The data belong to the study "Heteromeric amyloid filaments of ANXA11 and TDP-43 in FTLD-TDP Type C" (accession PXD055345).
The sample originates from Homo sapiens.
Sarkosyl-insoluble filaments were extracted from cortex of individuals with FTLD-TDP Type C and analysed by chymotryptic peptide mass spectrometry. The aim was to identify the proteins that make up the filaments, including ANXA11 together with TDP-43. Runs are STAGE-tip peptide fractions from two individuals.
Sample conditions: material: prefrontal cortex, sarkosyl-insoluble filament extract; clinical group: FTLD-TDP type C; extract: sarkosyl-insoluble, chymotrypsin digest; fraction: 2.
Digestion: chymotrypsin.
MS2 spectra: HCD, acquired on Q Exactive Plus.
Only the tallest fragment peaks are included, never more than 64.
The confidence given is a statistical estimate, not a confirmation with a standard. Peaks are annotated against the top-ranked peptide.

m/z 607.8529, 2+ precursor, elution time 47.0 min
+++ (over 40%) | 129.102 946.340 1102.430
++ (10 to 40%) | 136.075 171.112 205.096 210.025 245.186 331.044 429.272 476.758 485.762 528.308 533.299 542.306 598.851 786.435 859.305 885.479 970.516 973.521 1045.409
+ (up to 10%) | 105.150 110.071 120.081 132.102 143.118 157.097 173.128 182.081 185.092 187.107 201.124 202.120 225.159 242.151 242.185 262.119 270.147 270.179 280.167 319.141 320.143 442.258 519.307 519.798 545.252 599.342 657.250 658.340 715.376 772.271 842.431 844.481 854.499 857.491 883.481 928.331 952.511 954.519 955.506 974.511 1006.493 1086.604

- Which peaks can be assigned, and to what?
  y1	132.10
y2	245.19
y4	429.27
y8	844.48
y9	973.52
y10	1086.60
b2	242.19
b4	442.26
b7	786.44
b8	883.48
b9	970.52
b9²⁺	485.76
b10²⁺	542.31
y9-H2O	955.51
b2-NH3	225.16
b9-H2O	952.51
b9-H2O²⁺	476.76
b10-H2O²⁺	533.30
p-H2O²⁺	598.85
p-NH3²⁺	599.34

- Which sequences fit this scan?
  KLEAKTDPSIL
Assignment confidence: 99%

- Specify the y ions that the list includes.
  y1, y2, y4, y8, y9 and y10.